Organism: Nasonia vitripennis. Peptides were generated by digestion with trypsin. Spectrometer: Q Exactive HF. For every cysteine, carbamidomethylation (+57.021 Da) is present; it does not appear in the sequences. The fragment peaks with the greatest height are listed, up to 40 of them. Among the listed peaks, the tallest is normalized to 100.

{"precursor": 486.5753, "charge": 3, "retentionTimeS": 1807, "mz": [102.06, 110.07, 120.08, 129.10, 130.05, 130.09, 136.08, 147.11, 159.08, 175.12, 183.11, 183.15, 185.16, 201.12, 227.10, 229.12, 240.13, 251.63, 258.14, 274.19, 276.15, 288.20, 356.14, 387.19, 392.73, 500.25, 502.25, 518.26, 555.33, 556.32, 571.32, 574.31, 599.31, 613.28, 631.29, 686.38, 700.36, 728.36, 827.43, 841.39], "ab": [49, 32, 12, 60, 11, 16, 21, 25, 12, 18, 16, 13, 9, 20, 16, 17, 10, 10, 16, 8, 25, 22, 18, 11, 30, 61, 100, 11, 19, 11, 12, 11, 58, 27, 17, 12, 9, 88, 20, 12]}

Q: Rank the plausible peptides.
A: DRVEVEVEPEEK
Confidence: 99%
Runners-up: none

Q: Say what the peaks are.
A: {"102.06": "immonium E", "129.10": "y1-H2O", "130.09": "y1-NH3", "147.11": "y1", "201.12": "VE-CO internal", "227.10": "EP internal", "229.12": "VE internal", "251.63": "y4^2", "258.14": "y2-H2O", "276.15": "y2", "356.14": "EPE internal", "387.19": "y3-H2O", "500.25": "b4", "502.25": "y4", "518.26": "b9-H2O^2", "571.32": "a5", "599.31": "b5", "613.28": "y5-H2O", "631.29": "y5", "700.36": "a6", "728.36": "b6", "827.43": "b7", "841.39": "y7-H2O"}